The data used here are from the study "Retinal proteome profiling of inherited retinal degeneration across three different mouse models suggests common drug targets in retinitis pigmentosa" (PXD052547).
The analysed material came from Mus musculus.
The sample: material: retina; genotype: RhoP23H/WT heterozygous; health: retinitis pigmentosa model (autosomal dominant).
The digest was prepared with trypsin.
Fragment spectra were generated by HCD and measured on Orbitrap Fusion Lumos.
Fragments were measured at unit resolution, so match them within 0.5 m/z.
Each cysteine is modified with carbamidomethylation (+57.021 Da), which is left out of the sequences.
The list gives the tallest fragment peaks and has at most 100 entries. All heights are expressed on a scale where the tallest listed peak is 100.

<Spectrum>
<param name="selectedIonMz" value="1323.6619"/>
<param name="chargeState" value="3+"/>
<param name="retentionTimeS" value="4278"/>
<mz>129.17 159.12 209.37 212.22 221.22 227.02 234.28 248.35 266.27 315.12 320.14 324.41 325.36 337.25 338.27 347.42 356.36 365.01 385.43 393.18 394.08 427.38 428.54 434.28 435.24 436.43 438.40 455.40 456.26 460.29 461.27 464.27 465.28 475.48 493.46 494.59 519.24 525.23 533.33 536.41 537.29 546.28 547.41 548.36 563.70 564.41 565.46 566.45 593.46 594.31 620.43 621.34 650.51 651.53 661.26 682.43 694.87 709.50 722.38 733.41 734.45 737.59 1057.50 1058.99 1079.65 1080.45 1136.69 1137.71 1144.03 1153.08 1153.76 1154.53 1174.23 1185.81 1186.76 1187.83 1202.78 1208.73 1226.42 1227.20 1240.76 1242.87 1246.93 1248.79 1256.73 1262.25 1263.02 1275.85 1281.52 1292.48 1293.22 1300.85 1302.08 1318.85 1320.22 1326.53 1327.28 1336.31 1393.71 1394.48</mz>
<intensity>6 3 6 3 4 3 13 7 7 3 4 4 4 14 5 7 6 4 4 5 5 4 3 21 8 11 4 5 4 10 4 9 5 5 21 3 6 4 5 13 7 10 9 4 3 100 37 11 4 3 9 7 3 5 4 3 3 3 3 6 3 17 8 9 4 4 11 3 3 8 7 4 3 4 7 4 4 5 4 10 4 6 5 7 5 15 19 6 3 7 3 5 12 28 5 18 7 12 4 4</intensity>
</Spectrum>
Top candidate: KVQHAPPEMGPQPSAEASWQFFMSDKPLNLSVSLSK, 90%
Modified residues: none
Molecular formula: C178H274N46O53S2
Calculated monoisotopic mass: 3967.9601 Da
Share of listed intensity explained: 32%
Cleavages seen: 9 of 35
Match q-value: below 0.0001
Protein's organism: Mus musculus
Measured neutral mass: 3967.964 Da
Stretches of unproven order: K1-Q3, P6-D25, K26-L30, S35-K36
Labelled peaks:
y_1-H2O 129.17
immonium W 159.12
y_2 234.28
y_3 347.42
b_3 356.36
y_4 434.28
y_4 M+1 435.24
b_4 493.46
b_4 M+1 494.59
y_5 533.33
a_5 536.41
b_5 564.41
b_5 M+1 565.46
y_6 620.43
y_11 1185.81